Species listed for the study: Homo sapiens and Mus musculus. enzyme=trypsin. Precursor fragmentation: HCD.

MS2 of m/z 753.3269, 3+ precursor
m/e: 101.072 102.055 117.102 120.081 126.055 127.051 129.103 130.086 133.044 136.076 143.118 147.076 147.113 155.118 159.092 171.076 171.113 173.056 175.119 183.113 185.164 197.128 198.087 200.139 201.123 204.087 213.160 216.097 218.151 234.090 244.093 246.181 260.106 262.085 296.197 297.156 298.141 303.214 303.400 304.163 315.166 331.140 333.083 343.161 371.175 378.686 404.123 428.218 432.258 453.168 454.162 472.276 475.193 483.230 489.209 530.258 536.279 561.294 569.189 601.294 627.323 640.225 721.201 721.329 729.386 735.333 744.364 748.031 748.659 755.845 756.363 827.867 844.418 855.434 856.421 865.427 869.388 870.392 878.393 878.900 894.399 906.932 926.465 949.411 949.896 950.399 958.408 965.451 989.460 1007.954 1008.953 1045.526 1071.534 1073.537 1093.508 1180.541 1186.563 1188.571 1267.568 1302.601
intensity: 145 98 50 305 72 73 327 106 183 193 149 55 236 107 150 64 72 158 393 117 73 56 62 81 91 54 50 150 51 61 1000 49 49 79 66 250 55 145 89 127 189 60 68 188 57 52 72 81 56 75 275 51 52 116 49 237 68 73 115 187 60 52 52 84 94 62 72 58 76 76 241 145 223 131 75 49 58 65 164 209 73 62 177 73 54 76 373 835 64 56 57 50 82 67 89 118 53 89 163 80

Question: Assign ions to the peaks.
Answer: 175.119 is y1+ +R, 303.214 is y2+ +K, 432.258 is y3+ +E, 561.294 is y4+ +E, 721.329 is y5+ +C[Carbamidomethyl], 965.451 is y7+ +PF, 483.230 is y7++, 1093.508 is y8+ +Q, 1180.541 is y9+ +S, 1267.568 is y10+ +S, 755.845 is y12++ +GW, 827.867 is y14++ +GS, 878.393 is y15++ +T, 958.408 is y16++ +C[Carbamidomethyl], 173.056 is b2+ +GD, 244.093 is b3+ +A, 343.161 is b4+ +V, 869.388 is y15-H2O++, 949.411 is y16-H2O++, 949.896 is y16-NH3++, 216.097 is a3+, 315.166 is a4+, 143.118 is AV-CO internal, 171.113 is AV internal, 234.090 is C[Carbamidomethyl]T-CO internal, 260.106 is VC[Carbamidomethyl] internal, 262.085 is C[Carbamidomethyl]T internal, 331.140 is SGW internal, 489.209 is WSSQ internal, 101.072 is Q immonium, 102.055 is E immonium, 120.081 is F immonium, 133.044 is C(cam) immonium, 159.092 is W immonium, 878.900 is y15++ 13C, 950.399 is y16-NH3++ 13C

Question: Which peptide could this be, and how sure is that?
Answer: GDAVC[Carbamidomethyl]TGSGWSSQPFC[Carbamidomethyl]EEKR
Match confidence: 99%
Other contenders: none close

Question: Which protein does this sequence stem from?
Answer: Complement factor H (Cfh, P06909, Mus musculus), residues 247 to 266.

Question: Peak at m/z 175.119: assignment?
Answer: m/z 175.119 is labelled y1+, which refers to the last residue (R), charge 1+.